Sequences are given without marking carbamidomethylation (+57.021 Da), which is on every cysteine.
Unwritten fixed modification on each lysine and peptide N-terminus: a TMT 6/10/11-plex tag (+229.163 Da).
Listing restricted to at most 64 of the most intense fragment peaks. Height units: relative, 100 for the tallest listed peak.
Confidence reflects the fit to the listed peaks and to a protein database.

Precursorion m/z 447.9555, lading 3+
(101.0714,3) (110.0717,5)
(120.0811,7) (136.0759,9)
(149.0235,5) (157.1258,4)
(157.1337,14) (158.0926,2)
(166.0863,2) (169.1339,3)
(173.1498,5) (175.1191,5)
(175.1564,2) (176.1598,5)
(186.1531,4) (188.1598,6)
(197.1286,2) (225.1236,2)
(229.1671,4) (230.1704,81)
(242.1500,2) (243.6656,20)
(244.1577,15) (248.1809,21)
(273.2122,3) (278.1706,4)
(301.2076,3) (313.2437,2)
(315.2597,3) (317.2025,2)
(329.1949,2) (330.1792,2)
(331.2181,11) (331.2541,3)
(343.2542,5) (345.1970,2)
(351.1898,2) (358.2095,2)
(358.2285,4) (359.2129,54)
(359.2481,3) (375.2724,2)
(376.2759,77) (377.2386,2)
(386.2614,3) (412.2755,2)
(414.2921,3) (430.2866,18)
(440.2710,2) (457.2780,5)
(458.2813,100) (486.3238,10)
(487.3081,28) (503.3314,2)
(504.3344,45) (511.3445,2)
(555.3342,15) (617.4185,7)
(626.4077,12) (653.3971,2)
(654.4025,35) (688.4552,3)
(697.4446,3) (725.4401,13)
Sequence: EVPVAIQK (high, 99%)
Elemental formula: C56[13C]8H110N12[15N]2O16; Monoisotopic mass: 1340.8433 Da; Precursor mass error: +1.0 ppm; Bond coverage: 7 of 7; Order not fixed by the main ion series: none
Assignments: 458.2813 = b2, 230.1704 = cleaved tag, 376.2759 = y1, 359.2129 = b1, 504.3344 = y2, 654.4025 = b4, 487.3081 = y2-NH3, 430.2866 = a2, 555.3342 = b3, 244.1577 = y2-NH3++, 725.4401 = b5, 626.4077 = a4, 331.2181 = a1, 486.3238 = y2-H2O, 617.4185 = y3, 688.4552 = y4, 169.1339 = internal-VP-CO, 697.4446 = a5, 359.2481 = y1-NH3, 101.0714 = Q immonium, 440.2710 = b2-H2O, 197.1286 = internal-VP, 242.1500 = internal-IQ

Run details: Proteins were subjected to digestion with trypsin. Fragmentation: HCD; instrument: Q Exactive HF.